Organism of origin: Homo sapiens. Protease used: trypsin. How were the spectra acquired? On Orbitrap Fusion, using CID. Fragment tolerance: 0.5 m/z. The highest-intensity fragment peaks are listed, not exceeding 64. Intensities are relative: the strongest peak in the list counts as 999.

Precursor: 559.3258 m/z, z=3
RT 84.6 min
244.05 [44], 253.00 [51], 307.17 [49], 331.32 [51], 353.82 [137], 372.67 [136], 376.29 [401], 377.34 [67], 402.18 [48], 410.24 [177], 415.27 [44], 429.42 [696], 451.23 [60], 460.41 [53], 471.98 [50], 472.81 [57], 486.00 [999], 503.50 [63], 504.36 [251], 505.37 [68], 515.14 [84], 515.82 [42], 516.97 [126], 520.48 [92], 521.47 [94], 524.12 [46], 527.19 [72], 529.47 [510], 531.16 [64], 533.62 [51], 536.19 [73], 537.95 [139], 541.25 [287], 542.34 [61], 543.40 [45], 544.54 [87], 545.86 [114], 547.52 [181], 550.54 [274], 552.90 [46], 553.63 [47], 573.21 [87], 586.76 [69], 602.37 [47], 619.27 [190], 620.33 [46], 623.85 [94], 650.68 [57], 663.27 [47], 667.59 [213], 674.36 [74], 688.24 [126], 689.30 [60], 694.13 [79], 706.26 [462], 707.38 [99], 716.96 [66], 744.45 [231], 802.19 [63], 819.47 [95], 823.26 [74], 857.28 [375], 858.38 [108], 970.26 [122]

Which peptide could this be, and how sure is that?
[TMT6plex]-ETVNALISDQK[TMT6plex] - 0.99

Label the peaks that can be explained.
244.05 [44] [?], 253.00 [51] [?], 307.17 [49] [?], 331.32 [51] [?], 353.82 [137] [y4²⁺], 372.67 [136] [b5²⁺], 376.29 [401] [y1], 377.34 [67] [y1 13C], 402.18 [48] [?], 410.24 [177] [y5²⁺], 415.27 [44] [?], 429.42 [696] [b6²⁺], 451.23 [60] [?], 460.41 [53] [b2], 471.98 [50] [?], 472.81 [57] [?], 486.00 [999] [b7²⁺], 503.50 [63] [?], 504.36 [251] [y2], 505.37 [68] [y2 13C], 515.14 [84] [?], 515.82 [42] [?], 516.97 [126] [?], 520.48 [92] [b8-H2O²⁺], 521.47 [94] [?], 524.12 [46] [?], 527.19 [72] [?], 529.47 [510] [b8²⁺], 531.16 [64] [?], 533.62 [51] [?], 536.19 [73] [?], 537.95 [139] [?], 541.25 [287] [b3-H2O], 542.34 [61] [b3-H2O 13C], 543.40 [45] [?], 544.54 [87] [?], 545.86 [114] [?], 547.52 [181] [?], 550.54 [274] [?], 552.90 [46] [?], 553.63 [47] [?], 573.21 [87] [?], 586.76 [69] [b9²⁺], 602.37 [47] [?], 619.27 [190] [y3], 620.33 [46] [y3 13C], 623.85 [94] [?], 650.68 [57] [?], 663.27 [47] [?], 667.59 [213] [?], 674.36 [74] [?], 688.24 [126] [?], 689.30 [60] [?], 694.13 [79] [?], 706.26 [462] [y4], 707.38 [99] [y4 13C], 716.96 [66] [?], 744.45 [231] [b5], 802.19 [63] [?], 819.47 [95] [y5], 823.26 [74] [?], 857.28 [375] [b6], 858.38 [108] [b6 13C], 970.26 [122] [?]

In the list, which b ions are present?
b2, b5, b6, b7, b8 and b9.

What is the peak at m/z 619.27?
That's y3 at m/z 619.27, in other words the last 3 residues (DQK), charge 1+.